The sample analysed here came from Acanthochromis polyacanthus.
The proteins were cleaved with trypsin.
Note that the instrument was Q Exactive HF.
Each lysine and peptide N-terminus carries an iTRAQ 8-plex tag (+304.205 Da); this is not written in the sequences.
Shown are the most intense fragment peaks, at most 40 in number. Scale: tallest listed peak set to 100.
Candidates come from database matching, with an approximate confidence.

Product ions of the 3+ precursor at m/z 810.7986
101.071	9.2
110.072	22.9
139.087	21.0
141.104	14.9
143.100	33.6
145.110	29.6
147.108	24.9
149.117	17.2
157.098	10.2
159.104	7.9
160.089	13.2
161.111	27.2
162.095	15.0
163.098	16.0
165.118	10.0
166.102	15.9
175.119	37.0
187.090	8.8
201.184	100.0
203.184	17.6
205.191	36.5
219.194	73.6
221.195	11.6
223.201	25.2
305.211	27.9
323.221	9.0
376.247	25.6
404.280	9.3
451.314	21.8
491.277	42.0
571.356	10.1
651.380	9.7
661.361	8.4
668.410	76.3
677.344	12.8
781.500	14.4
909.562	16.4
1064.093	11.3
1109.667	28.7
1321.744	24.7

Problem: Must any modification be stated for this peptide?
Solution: The answer is no.

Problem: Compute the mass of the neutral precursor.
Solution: The m/z less the proton mass (1.00728), all multiplied by 3, is 2429.374 Da.

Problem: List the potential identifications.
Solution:
- ADGEKPDTVQLPPVTVR (prob. 0.99)

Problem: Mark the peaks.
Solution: 101.07 (imm(Q)); 175.12 (y1); 305.21 (tag ion); 376.25 (b1); 491.28 (b2); 571.36 (y5); 651.38 (y6-NH3); 661.36 (b7²⁺); 668.41 (y6); 677.34 (b4); 781.50 (y7); 909.56 (y8); 1109.67 (y10); 1321.74 (b7)

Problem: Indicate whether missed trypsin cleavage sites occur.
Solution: No.

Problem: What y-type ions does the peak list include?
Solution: y1, y5, y6, y7, y8 and y10.

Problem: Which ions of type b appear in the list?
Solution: b1, b2, b4 and b7.